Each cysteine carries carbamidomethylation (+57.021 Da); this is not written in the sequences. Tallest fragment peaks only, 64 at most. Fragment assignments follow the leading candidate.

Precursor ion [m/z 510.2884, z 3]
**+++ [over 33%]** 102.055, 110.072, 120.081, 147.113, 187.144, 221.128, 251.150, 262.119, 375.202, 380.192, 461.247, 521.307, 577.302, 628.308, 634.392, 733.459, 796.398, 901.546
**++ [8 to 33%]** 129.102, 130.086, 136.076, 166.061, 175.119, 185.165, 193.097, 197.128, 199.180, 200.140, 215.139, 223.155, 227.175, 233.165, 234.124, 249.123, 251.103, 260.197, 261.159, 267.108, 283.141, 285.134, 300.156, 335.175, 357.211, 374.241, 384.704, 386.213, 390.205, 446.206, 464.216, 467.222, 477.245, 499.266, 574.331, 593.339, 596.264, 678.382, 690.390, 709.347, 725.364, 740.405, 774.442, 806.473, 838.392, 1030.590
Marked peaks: {"147.113": "y1", "260.197": "y2", "374.241": "y3", "521.307": "y4", "261.159": "y4^2+", "634.392": "y5", "733.459": "y6", "901.546": "y8", "1030.590": "y9", "249.123": "b2", "499.266": "b4", "628.308": "b5", "725.364": "b6", "796.398": "b7", "129.102": "y1-H2O", "130.086": "y1-NH3", "357.211": "y3-NH3", "221.128": "a2", "223.155": "int(LH-CO)", "234.124": "int(FN-CO)", "251.150": "int(LH)", "262.119": "int(FN)", "267.108": "int(HE)", "375.202": "int(LFN)", "380.192": "int(LHE)", "477.245": "int(LHEP)", "102.055": "imm E", "110.072": "imm H", "120.081": "imm F"}
Putative IDs:
1. TFLHEPAVLFNLK [almost certain]
Precursor mass error: -1.0 ppm
Intensity explained: 64%
Bonds covered: 10 of 12
Specificity: one end was not made by the enzyme

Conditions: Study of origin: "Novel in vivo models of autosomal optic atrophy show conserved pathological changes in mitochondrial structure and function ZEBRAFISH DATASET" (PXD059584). The specimen is from Danio rerio. Recorded for this sample: material: larval heads. Digest: trypsin. The measurements were made on Q Exactive. The peak lists were processed by MaxQuant, which moves fragments of known charge to their 1+ m/z.